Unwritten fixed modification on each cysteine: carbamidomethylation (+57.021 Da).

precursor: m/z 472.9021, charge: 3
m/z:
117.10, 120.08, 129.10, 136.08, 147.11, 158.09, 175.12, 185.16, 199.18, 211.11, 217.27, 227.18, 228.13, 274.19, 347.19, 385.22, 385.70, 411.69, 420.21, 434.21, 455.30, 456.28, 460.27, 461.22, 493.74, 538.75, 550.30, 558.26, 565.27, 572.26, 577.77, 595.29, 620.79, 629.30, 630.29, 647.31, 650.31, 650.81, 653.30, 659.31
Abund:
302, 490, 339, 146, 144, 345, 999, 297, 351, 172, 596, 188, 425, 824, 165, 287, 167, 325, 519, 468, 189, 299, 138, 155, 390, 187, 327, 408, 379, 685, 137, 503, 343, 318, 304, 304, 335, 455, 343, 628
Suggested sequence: VQLIGFGNFEVR with a calcium ion in place of two protons (+37.947 Da) (unlocalised) [0.40]
Ion assignments: 120.08 = immonium F | 158.09 = y1-NH3 | 175.12 = y1 | 211.11 = b2-NH3 | 228.13 = b2 | 274.19 = y2 | 538.75 = y9++ | 595.29 = y10++ | 650.31 = y11-H2O++ | 650.81 = y11-NH3++ | 659.31 = y11++

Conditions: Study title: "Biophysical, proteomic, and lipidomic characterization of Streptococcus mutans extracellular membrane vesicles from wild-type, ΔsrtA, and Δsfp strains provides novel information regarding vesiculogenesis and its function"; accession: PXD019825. The sample was obtained from Streptococcus mutans serotype C. Protease used: trypsin. Instrument used: Q Exactive HF.